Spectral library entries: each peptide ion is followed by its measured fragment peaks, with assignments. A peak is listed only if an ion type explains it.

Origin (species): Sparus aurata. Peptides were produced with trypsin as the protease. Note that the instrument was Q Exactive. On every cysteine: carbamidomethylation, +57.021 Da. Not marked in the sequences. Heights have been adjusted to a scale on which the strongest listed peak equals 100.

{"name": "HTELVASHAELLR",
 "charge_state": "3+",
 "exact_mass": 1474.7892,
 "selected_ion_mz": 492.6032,
 "mz": [102.055, 110.071, 173.091, 175.118, 199.179, 201.085, 203.101, 215.137, 225.096, 227.174, 231.096, 239.112, 243.132, 288.201, 344.179, 369.714, 401.284, 413.231, 448.748, 481.237, 486.597, 498.283, 530.326, 538.259, 580.304, 601.363, 651.343, 720.359, 738.427, 825.452, 896.488, 995.555],
 "y": [7, 100, 3, 22, 13, 3, 3, 5, 3, 5, 8, 9, 5, 4, 5, 11, 6, 3, 5, 6, 11, 3, 13, 4, 4, 28, 4, 8, 7, 8, 12, 4],
 "ann": ["immonium E", "immonium H", "internal-AE-CO", "y1+", "internal-LL-CO", "internal-AE", "internal-TE-CO", "internal-EL-CO", "internal-SH", "internal-LL", "internal-TE", "b2+", "internal-EL", "y2+", "internal-TEL", "y6++", "y3+", "y7++", "y8++", "b4+", "precursor-H2O+++", "y9++", "y4+", "b10++", "b5+", "y5+", "b6+", "b7-H2O+", "y6+", "y7+", "y8+", "y9+"]}
Confidence: 0.99

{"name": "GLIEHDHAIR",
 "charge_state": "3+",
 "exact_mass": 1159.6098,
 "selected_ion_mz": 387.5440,
 "mz": [84.045, 86.097, 88.039, 102.055, 110.071, 112.087, 143.117, 171.112, 175.118, 288.201, 359.238, 374.694, 430.209, 439.214, 495.757, 496.296, 611.322, 748.380],
 "y": [7, 100, 2, 6, 17, 2, 20, 5, 14, 2, 2, 8, 6, 2, 4, 6, 4, 2],
 "ann": ["immonium E-H2O", "immonium L/I", "immonium D", "immonium E", "immonium H", "immonium R-NH3", "a2+", "b2+", "y1+", "y2+", "y3+", "y6++", "y7-H2O++", "y7++", "y8++", "y4+", "y5+", "y6+"]}
Confidence: 0.99

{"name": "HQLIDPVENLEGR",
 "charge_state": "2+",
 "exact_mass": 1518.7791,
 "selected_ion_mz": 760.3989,
 "mz": [110.071, 158.091, 169.132, 175.118, 197.127, 214.154, 228.133, 232.139, 242.149, 248.112, 249.097, 266.123, 344.171, 361.196, 362.181, 379.206, 492.291, 588.307, 607.315, 913.468, 1028.492, 1141.578, 1254.662, 1382.723],
 "y": [80, 7, 8, 31, 11, 6, 7, 13, 7, 9, 22, 55, 6, 21, 6, 16, 8, 7, 17, 100, 24, 23, 38, 9],
 "ann": ["immonium H", "y1-NH3+", "internal-PV-CO", "y1+", "internal-PV", "internal-QL-CO", "internal-NL", "y2+", "internal-QL", "b2-H2O+", "b2-NH3+", "b2+", "b6-NH3++", "b3-H2O+", "b3-NH3+", "b3+", "b4+", "y5+", "b5+", "y8+", "y9+", "y10+", "y11+", "y12+"]}
Confidence: 0.99

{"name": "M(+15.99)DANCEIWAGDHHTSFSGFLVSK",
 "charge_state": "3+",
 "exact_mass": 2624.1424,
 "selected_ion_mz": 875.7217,
 "mz": [199.070, 216.133, 234.144, 263.068, 270.107, 333.211, 334.104, 448.147, 795.389, 888.421, 944.963, 971.512, 1072.562, 1089.499, 1209.610, 1346.670],
 "y": [30, 27, 87, 100, 32, 37, 54, 28, 29, 51, 21, 20, 28, 27, 31, 22],
 "ann": ["b2-CH4SO+", "y2-H2O+", "y2+", "b2+", "b3-CH4SO+", "y3+", "b3+", "b4+", "y15++", "y16++", "y17++", "y9+", "y10+", "y19++", "y11+", "y12+"]}
Confidence: 0.99